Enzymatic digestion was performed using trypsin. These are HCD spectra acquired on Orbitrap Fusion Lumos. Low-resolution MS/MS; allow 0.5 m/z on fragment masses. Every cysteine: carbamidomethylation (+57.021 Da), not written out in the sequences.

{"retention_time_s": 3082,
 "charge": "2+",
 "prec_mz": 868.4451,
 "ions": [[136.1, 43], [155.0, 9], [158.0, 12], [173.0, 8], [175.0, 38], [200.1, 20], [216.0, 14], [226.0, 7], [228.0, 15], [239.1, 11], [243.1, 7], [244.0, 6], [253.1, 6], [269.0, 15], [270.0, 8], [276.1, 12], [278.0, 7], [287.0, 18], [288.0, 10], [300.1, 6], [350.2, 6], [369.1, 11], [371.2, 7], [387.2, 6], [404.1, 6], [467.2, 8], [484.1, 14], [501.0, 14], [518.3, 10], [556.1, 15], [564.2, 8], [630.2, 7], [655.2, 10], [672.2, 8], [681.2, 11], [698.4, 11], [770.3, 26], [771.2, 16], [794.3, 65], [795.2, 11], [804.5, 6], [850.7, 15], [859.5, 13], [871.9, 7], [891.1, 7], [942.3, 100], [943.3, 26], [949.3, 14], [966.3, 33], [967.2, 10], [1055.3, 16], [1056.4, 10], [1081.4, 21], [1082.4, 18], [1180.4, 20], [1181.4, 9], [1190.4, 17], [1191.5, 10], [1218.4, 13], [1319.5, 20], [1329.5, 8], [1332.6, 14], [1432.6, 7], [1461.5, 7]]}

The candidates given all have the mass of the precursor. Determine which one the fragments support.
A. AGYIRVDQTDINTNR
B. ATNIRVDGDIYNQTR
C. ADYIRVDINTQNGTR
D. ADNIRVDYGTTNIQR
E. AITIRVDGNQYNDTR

Option B. How many b and y ions does each candidate match? 2 for A, 19 for B, 3 for C, 1 for D and 6 for E.

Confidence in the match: 99%
Peak labels: immonium Y (136.1), b(2)-H2O (155.0), y(1)-NH3 (158.0), b(2) (173.0), y(1) (175.0), b(3)-H2O (269.0), y(2) (276.1), b(3) (287.0), y(3)-NH3 (387.2), y(3) (404.1), y(8)²⁺ (484.1), y(4) (518.3), b(5) (556.1), b(6) (655.2), y(5) (681.2), b(7) (770.3), b(7) iso1 (771.2), y(6) (794.3), y(6) iso1 (795.2), prec-H2O²⁺ (859.5), b(9) (942.3), b(9) iso1 (943.3), y(8)-NH3 (949.3), y(8) (966.3), y(8) iso1 (967.2), b(10) (1055.3), b(10) iso1 (1056.4), y(9) (1081.4), y(9) iso1 (1082.4), y(10) (1180.4), y(10) iso1 (1181.4), b(11) (1218.4), y(11)-NH3 (1319.5), b(12) (1332.6)